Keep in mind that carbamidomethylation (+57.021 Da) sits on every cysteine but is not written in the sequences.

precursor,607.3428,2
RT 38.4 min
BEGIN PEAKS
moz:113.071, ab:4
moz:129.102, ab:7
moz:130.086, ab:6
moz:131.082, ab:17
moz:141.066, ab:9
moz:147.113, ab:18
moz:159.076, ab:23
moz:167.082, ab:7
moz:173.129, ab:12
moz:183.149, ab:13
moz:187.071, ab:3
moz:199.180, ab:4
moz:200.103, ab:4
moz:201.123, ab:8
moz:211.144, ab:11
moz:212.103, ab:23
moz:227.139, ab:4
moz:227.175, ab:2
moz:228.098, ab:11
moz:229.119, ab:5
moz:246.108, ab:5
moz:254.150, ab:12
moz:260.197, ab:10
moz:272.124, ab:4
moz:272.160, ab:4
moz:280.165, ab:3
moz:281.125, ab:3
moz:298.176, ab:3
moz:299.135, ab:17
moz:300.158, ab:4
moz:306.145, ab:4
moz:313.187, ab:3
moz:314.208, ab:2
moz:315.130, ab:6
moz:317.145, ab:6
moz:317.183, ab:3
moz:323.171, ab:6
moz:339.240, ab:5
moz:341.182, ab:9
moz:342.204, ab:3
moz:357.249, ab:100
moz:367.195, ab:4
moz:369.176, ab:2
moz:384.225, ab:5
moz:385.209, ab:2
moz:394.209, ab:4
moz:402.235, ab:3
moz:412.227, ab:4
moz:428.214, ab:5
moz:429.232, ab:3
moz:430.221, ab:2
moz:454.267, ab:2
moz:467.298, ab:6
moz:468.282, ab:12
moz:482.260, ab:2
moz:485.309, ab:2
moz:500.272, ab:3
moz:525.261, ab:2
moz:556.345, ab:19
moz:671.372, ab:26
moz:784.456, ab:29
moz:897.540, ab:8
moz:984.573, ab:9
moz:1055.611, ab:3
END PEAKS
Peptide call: ASASLLDAQPLK, probability 99%
Modifications: none | Calculated mass: 1212.6714 Da | Share of listed intensity explained: 83% | Neutral mass: 1212.671 Da | Order not shown by the fragments: A1-S2
Identified fragments: 147.113 is y1 | 260.197 is y2 | 357.249 is y3 | 485.309 is y4 | 556.345 is y5 | 671.372 is y6 | 784.456 is y7 | 897.540 is y8 | 984.573 is y9 | 1055.611 is y10 | 159.076 is b2 | 317.145 is b4 | 129.102 is y1-H2O | 130.086 is y1-NH3 | 339.240 is y3-H2O | 467.298 is y4-H2O | 468.282 is y4-NH3 | 141.066 is b2-H2O | 212.103 is b3-H2O | 299.135 is b4-H2O | 131.082 is a2 | 173.129 is internal SL-CO | 183.149 is internal PL-CO | 187.071 is internal DA | 199.180 is internal LL-CO | 200.103 is internal AQ | 201.123 is internal SL | 211.144 is internal PL | 227.175 is internal LL | 228.098 is internal SAS-H2O | 229.119 is internal LD | 246.108 is internal SAS | 254.150 is internal ASL-H2O | 272.160 is internal ASL | 314.208 is internal SLL | 315.130 is internal DAQ | 342.204 is internal LLD | 428.214 is internal LDAQ | 429.232 is internal SLLD

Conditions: Sample conditions: run type: standard. The fragmentation method was HCD. The sample consists of synthetic peptides.